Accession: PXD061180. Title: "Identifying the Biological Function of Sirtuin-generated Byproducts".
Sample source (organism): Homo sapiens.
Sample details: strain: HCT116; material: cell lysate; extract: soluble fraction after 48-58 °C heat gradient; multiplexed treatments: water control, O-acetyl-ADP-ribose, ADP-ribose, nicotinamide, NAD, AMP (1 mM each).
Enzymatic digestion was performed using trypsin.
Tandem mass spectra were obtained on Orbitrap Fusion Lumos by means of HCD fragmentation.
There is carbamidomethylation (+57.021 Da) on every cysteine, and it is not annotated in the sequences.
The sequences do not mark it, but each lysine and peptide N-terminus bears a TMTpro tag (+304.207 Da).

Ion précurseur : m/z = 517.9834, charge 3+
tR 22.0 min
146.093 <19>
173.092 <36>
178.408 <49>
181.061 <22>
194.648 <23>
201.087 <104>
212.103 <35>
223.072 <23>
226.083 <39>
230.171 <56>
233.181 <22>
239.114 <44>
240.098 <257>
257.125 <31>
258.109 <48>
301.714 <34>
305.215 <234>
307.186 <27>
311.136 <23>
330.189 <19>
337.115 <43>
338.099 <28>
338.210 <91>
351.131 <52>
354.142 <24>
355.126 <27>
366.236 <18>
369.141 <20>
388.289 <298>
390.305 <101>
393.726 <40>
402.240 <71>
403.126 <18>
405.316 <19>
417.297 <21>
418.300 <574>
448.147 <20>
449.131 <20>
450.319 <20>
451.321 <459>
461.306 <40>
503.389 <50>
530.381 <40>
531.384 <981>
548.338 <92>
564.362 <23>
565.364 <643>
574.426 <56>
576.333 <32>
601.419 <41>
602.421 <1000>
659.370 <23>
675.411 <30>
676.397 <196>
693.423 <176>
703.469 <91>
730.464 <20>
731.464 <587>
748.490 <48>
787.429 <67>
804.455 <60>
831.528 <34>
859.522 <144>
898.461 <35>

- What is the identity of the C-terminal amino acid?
  It is lysine (K).

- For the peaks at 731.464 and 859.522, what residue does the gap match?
  Subtraction gives 128.058, which matches the residue mass of glutamine (Q) (128.059).

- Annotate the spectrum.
  m/z 451.321: y1
m/z 565.364: y2
m/z 693.423: y3
m/z 418.300: b1
m/z 531.384: b2
m/z 602.421: b3
m/z 731.464: b4
m/z 859.522: b5
m/z 548.338: y2-NH3
m/z 675.411: y3-H2O
m/z 676.397: y3-NH3
m/z 804.455: y4-NH3
m/z 390.305: a1
m/z 503.389: a2
m/z 574.426: a3
m/z 703.469: a4
m/z 831.528: a5
m/z 173.092: AE-CO internal
m/z 201.087: AE internal
m/z 240.098: EQ-H2O internal
m/z 257.125: QQ internal
m/z 258.109: EQ internal
m/z 305.215: intact tag

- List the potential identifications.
  LLAEQQNK
Confidence: secure

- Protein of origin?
  Splicing factor C9orf78 (C9orf78, Q9NZ63), residues 197 to 204.

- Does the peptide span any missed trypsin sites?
  No missed sites.

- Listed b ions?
  b1, b2, b3, b4 and b5.